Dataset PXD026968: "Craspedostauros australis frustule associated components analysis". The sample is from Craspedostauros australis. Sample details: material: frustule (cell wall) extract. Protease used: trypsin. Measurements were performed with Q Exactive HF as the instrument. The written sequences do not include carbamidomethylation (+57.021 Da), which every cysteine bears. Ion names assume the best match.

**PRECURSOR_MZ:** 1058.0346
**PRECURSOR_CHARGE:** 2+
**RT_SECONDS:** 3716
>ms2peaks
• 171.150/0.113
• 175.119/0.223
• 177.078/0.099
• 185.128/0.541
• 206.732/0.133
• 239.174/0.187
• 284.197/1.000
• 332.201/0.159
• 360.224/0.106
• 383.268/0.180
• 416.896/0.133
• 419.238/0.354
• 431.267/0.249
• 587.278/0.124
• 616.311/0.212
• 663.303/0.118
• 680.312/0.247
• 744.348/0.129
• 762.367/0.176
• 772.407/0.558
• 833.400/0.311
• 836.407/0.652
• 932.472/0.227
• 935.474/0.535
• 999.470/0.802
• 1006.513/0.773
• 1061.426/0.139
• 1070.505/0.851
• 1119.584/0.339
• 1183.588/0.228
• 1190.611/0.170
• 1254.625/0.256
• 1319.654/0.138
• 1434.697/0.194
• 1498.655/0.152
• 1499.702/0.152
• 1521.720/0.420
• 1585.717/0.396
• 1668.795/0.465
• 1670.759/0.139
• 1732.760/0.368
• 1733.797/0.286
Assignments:
175.119  y(1)
185.128  b(2)
284.197  b(3)
383.268  b(4)
419.238  y(3)
680.312  y(5)
762.367  y(6)-NH3
772.407  y(7)-CH4SO
836.407  y(7)
932.472  b(9)
935.474  y(8)-CH4SO
999.470  y(8)
1006.513  y(9)-CH4SO
1070.505  y(9)
1183.588  y(10)
1254.625  y(11)
1434.697  y(13)-CH4SO
1585.717  y(14)
1668.795  y(15)-CH4SO
Peptide call: LAVVFSDEALAYGVNM[+15.9949]PFR (almost certain, 99%)
Elemental formula: C97H147N23O28S
Calculated monoisotopic mass: 2114.0507 Da
Explained intensity: 66%
Bond coverage: 12 of 18
Source protein: Helicase C-terminal domain-containing protein (CAUS1442_LOCUS13946, A0A7R9ZRZ1)
Residues: 81-99
Protein's organism: Craspedostauros australis
Order not shown by the fragments: L1-A2, S6-E8, G13-V14, N15-M16, P17-F18